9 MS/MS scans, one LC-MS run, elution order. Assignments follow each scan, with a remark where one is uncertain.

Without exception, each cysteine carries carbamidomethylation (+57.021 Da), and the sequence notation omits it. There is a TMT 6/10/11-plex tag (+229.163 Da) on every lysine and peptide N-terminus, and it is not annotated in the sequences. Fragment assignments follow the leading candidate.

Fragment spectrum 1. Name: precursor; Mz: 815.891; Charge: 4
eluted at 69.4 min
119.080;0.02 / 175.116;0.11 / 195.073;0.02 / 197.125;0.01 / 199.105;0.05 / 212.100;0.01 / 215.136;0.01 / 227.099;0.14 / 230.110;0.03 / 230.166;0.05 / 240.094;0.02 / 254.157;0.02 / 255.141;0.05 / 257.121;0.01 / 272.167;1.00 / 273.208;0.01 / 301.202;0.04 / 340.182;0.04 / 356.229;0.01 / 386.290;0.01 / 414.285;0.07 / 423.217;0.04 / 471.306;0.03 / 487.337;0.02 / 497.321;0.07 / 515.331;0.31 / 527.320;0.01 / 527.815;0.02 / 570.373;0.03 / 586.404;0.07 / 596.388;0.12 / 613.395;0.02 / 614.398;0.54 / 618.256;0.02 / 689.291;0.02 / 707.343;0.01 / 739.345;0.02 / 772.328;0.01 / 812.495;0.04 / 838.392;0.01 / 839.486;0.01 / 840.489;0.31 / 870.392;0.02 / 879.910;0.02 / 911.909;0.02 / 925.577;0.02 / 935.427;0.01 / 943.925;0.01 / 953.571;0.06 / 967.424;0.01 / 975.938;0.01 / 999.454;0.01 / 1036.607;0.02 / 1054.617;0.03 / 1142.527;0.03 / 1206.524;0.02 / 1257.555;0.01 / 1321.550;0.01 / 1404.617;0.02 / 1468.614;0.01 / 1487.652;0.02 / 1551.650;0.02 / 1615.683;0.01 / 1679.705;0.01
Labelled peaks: y1 +R 175.116, y2 +P 272.167, y5 +ACD 618.256, y6 +A 689.291, b1 +A 301.202, b2 +L 414.285, b3 +T 515.331, b4 +V 614.398, b6 +PE 840.489, b7 +L 953.571, b8 +T 1054.617, y2-H2O 254.157, y2-NH3 255.141, y7-CH4SO 772.328, b3-H2O 497.321, b4-H2O 596.388, b8-H2O 1036.607, a1 273.208, a2 386.290, a3 487.337, a4 586.404, a6 812.495, a7 925.577, internal-VP 197.125, internal-PE-CO 199.105, internal-TQ-H2O 212.100, internal-LT 215.136, internal-PE 227.099, internal-TQ 230.110, internal-QQ 257.121, internal-PEL 340.182, intact tag 230.166
Potential peptides:
* ALTVPELTQQMFDSKNM[Dioxidation]M[Oxidation]AACDPR (30%)
* ALTVPELTQQM[Oxidation]FDSKNM[Dioxidation]MAACDPR (30%)
* ALTVPELTQQM[Oxidation]FDSKNMM[Dioxidation]AACDPR (25%)

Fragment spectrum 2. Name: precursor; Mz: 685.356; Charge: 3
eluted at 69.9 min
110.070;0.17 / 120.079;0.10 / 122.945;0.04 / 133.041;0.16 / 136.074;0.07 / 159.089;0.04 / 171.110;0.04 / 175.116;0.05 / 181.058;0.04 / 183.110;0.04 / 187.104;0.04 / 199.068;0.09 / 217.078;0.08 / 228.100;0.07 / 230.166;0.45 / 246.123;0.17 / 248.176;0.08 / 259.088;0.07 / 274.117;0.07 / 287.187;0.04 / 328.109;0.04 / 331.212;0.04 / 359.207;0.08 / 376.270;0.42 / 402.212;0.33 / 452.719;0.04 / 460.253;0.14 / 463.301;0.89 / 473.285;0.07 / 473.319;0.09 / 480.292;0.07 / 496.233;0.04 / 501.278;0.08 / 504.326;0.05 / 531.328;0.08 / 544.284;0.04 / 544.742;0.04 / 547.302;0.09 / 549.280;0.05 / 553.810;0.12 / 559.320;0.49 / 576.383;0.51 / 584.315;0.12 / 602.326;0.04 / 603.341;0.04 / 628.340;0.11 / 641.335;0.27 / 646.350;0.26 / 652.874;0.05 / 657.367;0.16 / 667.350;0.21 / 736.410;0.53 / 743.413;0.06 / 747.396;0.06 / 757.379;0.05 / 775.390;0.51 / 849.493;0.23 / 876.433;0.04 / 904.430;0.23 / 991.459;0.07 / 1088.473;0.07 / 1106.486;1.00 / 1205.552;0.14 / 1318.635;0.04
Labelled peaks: y1 +K 376.270, y2 +S 463.301, y3 +L 576.383, y4 +C 736.410, y5 +L 849.493, b1 +E 359.207, b2 +T 460.253, b3 +V 559.320, b4 +S 646.350, b5 +E 775.390, b6 +E 904.430, b7 +S 991.459, b8 +N[Deamidated] 1106.486, b9 +V 1205.552, b10 +L 1318.635, b4-H2O 628.340, b5-H2O 757.379, b8-H2O 1088.473, a1 331.212, a3 531.328, a5 747.396, a6 876.433, internal-VS 187.104, internal-SE-H2O 199.068, internal-SE 217.078, internal-LC-CO 246.123, internal-EE 259.088, internal-LC 274.117, imm. C(cam) 133.041, intact tag 230.166
Potential peptides:
* ETVSEESN[Deamidated]VLCLSK (99%)
Mods: deamidation on N8; Chemical formula: C81[13C]8H150N18[15N]2O32S; Share of listed intensity explained: 71%; Source protein: Elongation factor 2 (Eef2, P58252); Position in protein: 581-594; Order not shown by the fragments: none

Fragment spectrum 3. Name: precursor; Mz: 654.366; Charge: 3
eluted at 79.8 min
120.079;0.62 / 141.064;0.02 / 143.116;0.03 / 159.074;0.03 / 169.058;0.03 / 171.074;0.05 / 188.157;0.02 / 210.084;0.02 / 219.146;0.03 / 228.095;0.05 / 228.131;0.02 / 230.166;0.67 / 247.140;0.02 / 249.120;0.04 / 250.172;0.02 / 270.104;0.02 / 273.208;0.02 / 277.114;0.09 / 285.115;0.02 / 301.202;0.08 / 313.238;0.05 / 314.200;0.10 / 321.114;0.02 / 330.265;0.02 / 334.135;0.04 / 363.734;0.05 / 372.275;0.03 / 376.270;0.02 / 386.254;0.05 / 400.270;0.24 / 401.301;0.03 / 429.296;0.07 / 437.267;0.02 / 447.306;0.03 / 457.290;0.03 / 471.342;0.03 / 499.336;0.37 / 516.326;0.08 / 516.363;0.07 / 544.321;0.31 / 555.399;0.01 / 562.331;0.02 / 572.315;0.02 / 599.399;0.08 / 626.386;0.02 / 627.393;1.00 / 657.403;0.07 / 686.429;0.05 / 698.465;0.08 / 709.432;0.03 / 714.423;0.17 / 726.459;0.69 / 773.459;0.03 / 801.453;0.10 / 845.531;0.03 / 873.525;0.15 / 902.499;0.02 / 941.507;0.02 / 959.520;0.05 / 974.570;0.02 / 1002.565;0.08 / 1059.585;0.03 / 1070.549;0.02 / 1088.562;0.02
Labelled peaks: y1 +K 376.270, y2 +A 447.306, y3 +D[Dehydrated] 544.321, y4 +I 657.403, y5 +G 714.423, y6 +S 801.453, y7 +T 902.499, y8 +G 959.520, y9 +E 1088.562, b1 +A 301.202, b2 +V 400.270, b3 +V 499.336, b4 +Q 627.393, b5 +V 726.459, b6 +F 873.525, b7 +E 1002.565, b8 +G 1059.585, y2-H2O 429.296, y8-H2O 941.507, y9-H2O 1070.549, b5-NH3 709.432, a1 273.208, a2 372.275, a3 471.342, a4 599.399, a5 698.465, a6 845.531, a7 974.570, internal-D[Dehydrated]A-CO 141.064, internal-GT 159.074, internal-D[Dehydrated]A 169.058, internal-VF-CO 219.146, internal-VQ 228.131, internal-VF 247.140, internal-FE-CO 249.120, internal-FE 277.114, internal-FEG 334.135, imm. F 120.079, intact tag 230.166
Potential peptides:
* AVVQVFEGTSGID[Dehydrated]AK (85%)
Mods: dehydration on D13; Chemical formula: C83[13C]8H147N19[15N]2O26; Share of listed intensity explained: 86%; Source protein: V-type proton ATPase subunit B, brain isoform (Atp6v1b2, P62814); Position in protein: 94-108; Order not shown by the fragments: none

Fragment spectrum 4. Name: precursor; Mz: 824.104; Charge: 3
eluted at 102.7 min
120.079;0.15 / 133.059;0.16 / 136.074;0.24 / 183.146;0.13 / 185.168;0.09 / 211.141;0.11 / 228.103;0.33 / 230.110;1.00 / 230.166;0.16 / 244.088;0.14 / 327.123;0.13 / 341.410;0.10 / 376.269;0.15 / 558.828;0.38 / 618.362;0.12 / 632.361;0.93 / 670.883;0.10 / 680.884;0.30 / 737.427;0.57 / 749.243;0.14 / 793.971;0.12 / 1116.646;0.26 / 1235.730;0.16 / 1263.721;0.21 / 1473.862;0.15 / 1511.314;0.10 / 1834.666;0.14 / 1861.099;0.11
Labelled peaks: y1 +N 133.059, y2 +P 230.110, b6 1116.646, b6++ 558.828, b7 +F 1263.721, b7++ 632.361, b8++ +P 680.884, b9 +L 1473.862, b9++ 737.427, b10++ +I 793.971, internal-PL-CO 183.146, internal-PL 211.141, internal-DQ 244.088, imm. F 120.079, imm. Y 136.074, intact tag 230.166
Potential peptides:
* KLGTEEFPLIDQTFYPN (90%)
Mods: only the fixed ones; Chemical formula: C110[13C]8H178N22[15N]2O33; Share of listed intensity explained: 75%; Source protein: Synapsin-1 (Syn1, O88935); Position in protein: 238-254; Order not shown by the fragments: K1-E6, D11-Y15

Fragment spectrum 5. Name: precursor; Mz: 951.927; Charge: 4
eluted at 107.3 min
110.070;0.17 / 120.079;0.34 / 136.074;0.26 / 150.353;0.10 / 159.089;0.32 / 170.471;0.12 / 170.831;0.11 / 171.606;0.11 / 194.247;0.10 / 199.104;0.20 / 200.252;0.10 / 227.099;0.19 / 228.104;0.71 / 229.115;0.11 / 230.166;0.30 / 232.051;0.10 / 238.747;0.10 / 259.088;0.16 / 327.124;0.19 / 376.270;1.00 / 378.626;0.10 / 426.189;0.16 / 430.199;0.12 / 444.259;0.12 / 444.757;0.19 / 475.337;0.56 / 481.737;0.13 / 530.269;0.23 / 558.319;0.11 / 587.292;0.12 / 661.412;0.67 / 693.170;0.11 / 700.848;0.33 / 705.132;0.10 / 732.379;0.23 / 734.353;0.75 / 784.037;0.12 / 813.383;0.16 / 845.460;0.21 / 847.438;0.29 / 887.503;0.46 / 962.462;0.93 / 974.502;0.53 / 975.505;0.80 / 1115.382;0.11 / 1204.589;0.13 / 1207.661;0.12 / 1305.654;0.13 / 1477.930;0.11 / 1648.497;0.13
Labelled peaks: y1 +K 376.270, y2 +V 475.337, y3 +W 661.412, y5 +PE 887.503, y5++ 444.259, y12++ 813.383, b3 +NAD 530.269, b4 +G 587.292, b5 +F 734.353, b6 +I 847.438, b7 +D 962.462, b9 +LE 1204.589, internal-EP-CO 199.104, internal-EP 227.099, internal-ID 229.115, internal-EE 259.088, imm. H 110.070, imm. F 120.079, imm. Y 136.074, imm. W 159.089, intact tag 230.166, y5++ iso1 444.757
Potential peptides:
* NADGFIDLEEYIGDM[Oxidation]YSHDGNADEPEWVK with an M+1 precursor (85%)
Mods: oxidation on M15; Chemical formula: C162[13C]8H245N37[15N]2O58S; Share of listed intensity explained: 59%; Source protein: Calumenin (Calu, O35887); Position in protein: 203-231; Order not shown by the fragments: N1-D3, L8-E9, E10-S17, H18-E24, P25-E26

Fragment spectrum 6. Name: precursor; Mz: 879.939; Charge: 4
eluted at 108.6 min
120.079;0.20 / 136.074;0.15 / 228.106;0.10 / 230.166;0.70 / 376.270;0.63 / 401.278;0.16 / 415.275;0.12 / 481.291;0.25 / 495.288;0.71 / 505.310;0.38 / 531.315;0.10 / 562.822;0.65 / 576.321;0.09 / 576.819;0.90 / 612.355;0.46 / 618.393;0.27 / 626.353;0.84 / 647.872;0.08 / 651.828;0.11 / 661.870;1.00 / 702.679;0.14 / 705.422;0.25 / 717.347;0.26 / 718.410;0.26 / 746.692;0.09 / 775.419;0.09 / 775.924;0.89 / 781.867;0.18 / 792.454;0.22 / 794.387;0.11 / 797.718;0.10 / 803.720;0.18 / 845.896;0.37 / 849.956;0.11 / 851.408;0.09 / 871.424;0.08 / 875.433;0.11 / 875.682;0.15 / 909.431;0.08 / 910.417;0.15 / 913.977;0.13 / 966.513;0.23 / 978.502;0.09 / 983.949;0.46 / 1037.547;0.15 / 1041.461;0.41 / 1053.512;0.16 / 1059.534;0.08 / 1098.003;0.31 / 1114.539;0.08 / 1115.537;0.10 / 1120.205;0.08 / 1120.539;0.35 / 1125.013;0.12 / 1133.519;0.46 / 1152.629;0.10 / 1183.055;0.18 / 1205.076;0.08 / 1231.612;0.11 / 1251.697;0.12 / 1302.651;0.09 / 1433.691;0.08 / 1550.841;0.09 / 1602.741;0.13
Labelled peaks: no ion series assigned
Potential peptides: not identified

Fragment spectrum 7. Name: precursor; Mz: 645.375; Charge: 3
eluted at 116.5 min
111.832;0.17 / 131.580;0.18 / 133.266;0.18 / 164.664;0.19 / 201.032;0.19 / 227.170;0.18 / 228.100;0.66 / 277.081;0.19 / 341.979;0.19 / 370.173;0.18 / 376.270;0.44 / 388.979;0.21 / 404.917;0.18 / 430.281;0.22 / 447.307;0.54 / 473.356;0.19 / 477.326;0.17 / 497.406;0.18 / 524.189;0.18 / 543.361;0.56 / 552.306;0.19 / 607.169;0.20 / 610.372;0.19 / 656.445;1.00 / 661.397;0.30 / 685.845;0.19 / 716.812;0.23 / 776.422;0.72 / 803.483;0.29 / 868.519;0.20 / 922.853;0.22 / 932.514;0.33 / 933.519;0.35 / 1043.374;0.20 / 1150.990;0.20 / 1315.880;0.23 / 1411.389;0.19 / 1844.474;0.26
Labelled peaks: y1 +K 376.270, y2 +A 447.307, y4 +N[Deamidated]V 661.397, y5 +N[Deamidated] 776.422, b2 +TV 430.281, b3 +L 543.361, b4 +I 656.445, b5 +M[Oxidation] 803.483, b6 +E 932.514, b6-CH4SO 868.519, internal-LI 227.170, internal-M[Oxidation]E 277.081, b6 iso1 933.519
Potential peptides:
* TVLIM[Oxidation]ELIN[Deamidated]N[Deamidated]VAK (98%)
Mods: oxidation on M5, deamidation on N9 and deamidation on N10; Chemical formula: C81[13C]8H154N16[15N]2O26S; Share of listed intensity explained: 50%; Source protein: ATP synthase F(1) complex catalytic subunit beta, mitochondrial (Atp5f1b, P56480); Position in protein: 213-225; Order not shown by the fragments: T1-V2, N10-V11

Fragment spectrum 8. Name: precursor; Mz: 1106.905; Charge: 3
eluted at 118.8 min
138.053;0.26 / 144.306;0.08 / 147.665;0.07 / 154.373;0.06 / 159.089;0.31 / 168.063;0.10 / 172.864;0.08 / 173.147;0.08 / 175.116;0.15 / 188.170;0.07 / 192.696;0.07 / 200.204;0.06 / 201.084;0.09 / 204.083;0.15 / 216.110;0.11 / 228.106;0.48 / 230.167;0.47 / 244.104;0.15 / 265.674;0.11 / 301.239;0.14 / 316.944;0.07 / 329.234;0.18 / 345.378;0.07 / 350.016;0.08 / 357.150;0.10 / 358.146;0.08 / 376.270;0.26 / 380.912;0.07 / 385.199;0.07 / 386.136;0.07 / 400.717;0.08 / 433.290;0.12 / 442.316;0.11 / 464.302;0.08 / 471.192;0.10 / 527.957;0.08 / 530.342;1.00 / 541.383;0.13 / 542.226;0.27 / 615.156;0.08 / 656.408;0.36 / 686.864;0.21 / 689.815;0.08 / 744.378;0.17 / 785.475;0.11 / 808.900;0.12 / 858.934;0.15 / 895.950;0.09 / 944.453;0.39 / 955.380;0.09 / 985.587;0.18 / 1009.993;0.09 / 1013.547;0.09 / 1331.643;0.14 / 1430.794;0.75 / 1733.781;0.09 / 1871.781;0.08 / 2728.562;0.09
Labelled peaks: y1 +R 175.116, y7 785.475, y9 +TV 985.587, y14 1430.794, y25++ 1331.643, b1 +V 329.234, b2 +L 442.316, b3 +V 541.383, b4 +D 656.408, b10++ 686.864, b11++ +D 744.378, b12++ +E 808.900, b15++ +VGD 944.453, b7-NH3 1013.547, a1 301.239, internal-LAAE 385.199, intact tag 230.167
Potential peptides:
* VLVDMSRVQDDEVGDGTTSVTVLAAELLR with an M+1 precursor (90%)
Mods: only the fixed ones; Chemical formula: C138[13C]4H242N37[15N]O50S; Share of listed intensity explained: 40%; Source protein: T-complex protein 1 subunit beta (Cct2, P80314); Position in protein: 83-111; Order not shown by the fragments: M5-D10, V13-D15, G16-V20, T21-V22, L23-L28

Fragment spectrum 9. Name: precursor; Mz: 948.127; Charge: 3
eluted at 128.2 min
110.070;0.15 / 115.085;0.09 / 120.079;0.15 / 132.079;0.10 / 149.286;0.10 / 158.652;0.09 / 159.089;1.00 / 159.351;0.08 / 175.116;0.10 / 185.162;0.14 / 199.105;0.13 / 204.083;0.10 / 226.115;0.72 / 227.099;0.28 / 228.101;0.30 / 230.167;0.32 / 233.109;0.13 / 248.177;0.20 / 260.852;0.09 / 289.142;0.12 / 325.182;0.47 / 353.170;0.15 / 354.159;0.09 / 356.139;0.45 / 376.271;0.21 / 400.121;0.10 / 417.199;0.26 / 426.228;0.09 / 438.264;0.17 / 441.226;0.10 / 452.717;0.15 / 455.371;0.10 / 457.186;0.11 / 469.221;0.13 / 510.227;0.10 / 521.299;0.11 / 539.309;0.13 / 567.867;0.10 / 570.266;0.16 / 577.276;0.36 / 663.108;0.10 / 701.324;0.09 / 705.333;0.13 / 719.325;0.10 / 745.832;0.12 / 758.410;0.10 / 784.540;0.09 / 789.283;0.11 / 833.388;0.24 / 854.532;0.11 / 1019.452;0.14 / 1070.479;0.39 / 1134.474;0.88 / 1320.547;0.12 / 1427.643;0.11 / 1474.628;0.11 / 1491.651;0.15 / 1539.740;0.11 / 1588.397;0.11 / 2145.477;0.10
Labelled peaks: y2 +VD 233.109, y6 701.324, b3 +EAM[Oxidation] 577.276, b4 +Q 705.333, b5 +Q 833.388, b7 +AD 1019.452, b8 +D 1134.474, b9 +W 1320.547, b8-CH4SO 1070.479, b12-CH4SO 1539.740, internal-PQV 325.182, internal-PEE 356.139, internal-IPQV 438.264, internal-ITPE 441.226, internal-TPEE 457.186, internal-PEEI 469.221, internal-PQVIT 539.309, imm. W 159.089, intact tag 230.167
Potential peptides:
* EAM[Oxidation]QQADDWLGIPQVITPEEIVD (90%)
Mods: oxidation on M3; Chemical formula: C122[13C]4H197N28[15N]O43S; Share of listed intensity explained: 48%; Source protein: Filamin-A (Flna, Q8BTM8); Position in protein: 227-249; Order not shown by the fragments: E1-M3, A6-D7, L10-T17, P18-I21, V22-D23

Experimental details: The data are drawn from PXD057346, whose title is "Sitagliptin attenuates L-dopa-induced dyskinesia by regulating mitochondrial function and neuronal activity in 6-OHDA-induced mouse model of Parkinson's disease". The sample analysed here came from Mus musculus. Sample conditions: run type: fraction series; material: striatum; mixed conditions: vehicle + L-dopa and sitagliptin + L-dopa; fraction: fraction 05. The digestion used trypsin. For these measurements the instrument was Orbitrap Exploris 240 and fragmentation was done by HCD.